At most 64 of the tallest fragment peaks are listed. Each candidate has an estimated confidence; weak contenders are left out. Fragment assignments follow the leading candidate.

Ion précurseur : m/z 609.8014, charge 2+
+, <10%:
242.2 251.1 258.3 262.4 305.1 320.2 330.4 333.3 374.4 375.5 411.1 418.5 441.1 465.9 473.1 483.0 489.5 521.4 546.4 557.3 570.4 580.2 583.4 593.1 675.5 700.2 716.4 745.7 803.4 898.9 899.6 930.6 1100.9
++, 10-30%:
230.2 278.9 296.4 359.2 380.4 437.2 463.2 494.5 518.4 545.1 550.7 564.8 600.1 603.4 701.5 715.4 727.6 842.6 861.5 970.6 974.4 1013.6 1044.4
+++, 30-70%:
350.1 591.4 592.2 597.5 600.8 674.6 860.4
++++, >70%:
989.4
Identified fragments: 603.4 y5, 674.6 y6, 803.4 y7, 860.4 y8, 989.4 y9, 230.2 b2, 359.2 b3, 545.1 b5, 1044.4 b10, 600.8 prec-H2O^2, 675.5 y6 M+1, 861.5 y8 M+1
Candidates:
1) TQEGEAEVLSR [0.99]
Monoisotopic mass: 1217.5888 Da
Intensity explained: 35%

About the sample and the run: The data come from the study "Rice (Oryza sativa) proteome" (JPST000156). Origin (species): Oryza sativa. The sample: material: undifferentiated cultured cells; extract: tryptic digest; fraction: SCX fraction 1. The digest was prepared with trypsin. Tandem mass spectra were obtained on LTQ Orbitrap. The fragment scans are low resolution (about ±0.5 m/z).